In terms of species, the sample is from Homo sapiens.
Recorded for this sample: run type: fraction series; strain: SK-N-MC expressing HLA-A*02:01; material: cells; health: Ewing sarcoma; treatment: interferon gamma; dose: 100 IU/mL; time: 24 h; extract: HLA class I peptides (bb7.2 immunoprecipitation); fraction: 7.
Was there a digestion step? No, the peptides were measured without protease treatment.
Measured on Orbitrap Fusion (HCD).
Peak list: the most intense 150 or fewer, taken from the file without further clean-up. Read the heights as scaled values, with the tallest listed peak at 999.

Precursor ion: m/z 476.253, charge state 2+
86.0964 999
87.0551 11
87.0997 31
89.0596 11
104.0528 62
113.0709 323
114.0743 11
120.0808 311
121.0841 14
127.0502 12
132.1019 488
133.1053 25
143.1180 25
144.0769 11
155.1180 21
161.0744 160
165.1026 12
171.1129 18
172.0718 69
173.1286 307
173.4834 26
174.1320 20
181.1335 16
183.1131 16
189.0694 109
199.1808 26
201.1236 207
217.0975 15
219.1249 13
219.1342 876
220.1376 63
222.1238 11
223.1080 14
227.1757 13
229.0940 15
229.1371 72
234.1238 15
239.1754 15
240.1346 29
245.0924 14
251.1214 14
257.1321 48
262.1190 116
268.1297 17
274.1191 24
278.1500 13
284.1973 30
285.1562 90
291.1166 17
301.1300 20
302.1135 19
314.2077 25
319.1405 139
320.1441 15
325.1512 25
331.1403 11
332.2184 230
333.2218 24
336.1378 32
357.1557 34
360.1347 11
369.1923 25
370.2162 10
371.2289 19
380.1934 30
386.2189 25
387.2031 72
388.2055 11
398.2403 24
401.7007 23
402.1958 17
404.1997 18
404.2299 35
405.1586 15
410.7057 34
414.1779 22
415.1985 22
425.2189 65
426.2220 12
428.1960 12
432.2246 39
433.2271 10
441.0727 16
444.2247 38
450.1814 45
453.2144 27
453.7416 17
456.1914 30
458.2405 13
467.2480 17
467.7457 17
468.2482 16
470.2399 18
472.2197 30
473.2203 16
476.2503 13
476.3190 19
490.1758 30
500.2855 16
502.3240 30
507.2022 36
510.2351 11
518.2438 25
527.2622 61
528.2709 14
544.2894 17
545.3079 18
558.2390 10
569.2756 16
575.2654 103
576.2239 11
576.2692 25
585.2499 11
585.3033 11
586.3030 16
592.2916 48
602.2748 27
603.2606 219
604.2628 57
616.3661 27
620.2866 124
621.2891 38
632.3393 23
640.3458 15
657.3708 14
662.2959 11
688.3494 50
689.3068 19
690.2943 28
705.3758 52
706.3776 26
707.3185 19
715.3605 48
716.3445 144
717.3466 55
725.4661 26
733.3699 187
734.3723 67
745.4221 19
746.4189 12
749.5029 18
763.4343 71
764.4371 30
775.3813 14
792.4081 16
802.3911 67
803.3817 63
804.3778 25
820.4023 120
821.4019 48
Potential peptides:
- GMFNGIISI - high
Mods: none; Molecular formula: C43H70N10O12S; Backbone bonds with an ion: 7 of 8; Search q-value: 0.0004; Protein's organism: Homo sapiens
Peak identities: 86.0964 [imm L/I] | 87.0551 [imm N] | 87.0997 [imm L/I 13C] | 104.0528 [imm M] | 120.0808 [imm F] | 121.0841 [imm F 13C] | 132.1019 [y1] | 133.1053 [y1 13C] | 143.1180 [int. GI-CO] | 144.0769 [int. NG-CO] | 161.0744 [a2] | 171.1129 [int. GI] | 172.0718 [int. NG] | 189.0694 [b2] | 199.1808 [int. II-CO] | 201.1236 [y2-H2O] | 219.1342 [y2] | 220.1376 [y2 13C] | 227.1757 [int. II] | 234.1238 [int. FN-CO] | 262.1190 [int. FN] | 284.1973 [int. GII] | 285.1562 [int. NGI] | 314.2077 [y3-H2O] | 319.1405 [int. FNG] | 320.1441 [int. FNG 13C] | 332.2184 [y3] | 333.2218 [y3 13C] | 336.1378 [b3] | 371.2289 [int. GIIS] | 398.2403 [int. NGII] | 432.2246 [int. FNGI] | 433.2271 [int. FNGI 13C] | 450.1814 [b4] | 467.2480 [parent-H2O^2] | 467.7457 [parent-H2O^2 13C] | 468.2482 [parent-H2O^2 13C2] | 476.2503 [parent^2] | 490.1758 [b5-NH3] | 502.3240 [y5] | 507.2022 [b5] | 592.2916 [a6] | 602.2748 [b6-H2O] | 603.2606 [b6-NH3] | 604.2628 [b6-NH3 13C] | 616.3661 [y6] | 620.2866 [b6] | 621.2891 [b6 13C] | 705.3758 [a7] | 706.3776 [a7 13C] | 715.3605 [b7-H2O] | 716.3445 [b7-NH3] | 717.3466 [b7-NH3 13C] | 733.3699 [b7] | 734.3723 [b7 13C] | 745.4221 [y7-H2O] | 746.4189 [y7-H2O 13C] | 763.4343 [y7] | 764.4371 [y7 13C] | 792.4081 [a8] | 802.3911 [b8-H2O] | 803.3817 [b8-NH3] | 804.3778 [b8-NH3 13C] | 820.4023 [b8] | 821.4019 [b8 13C]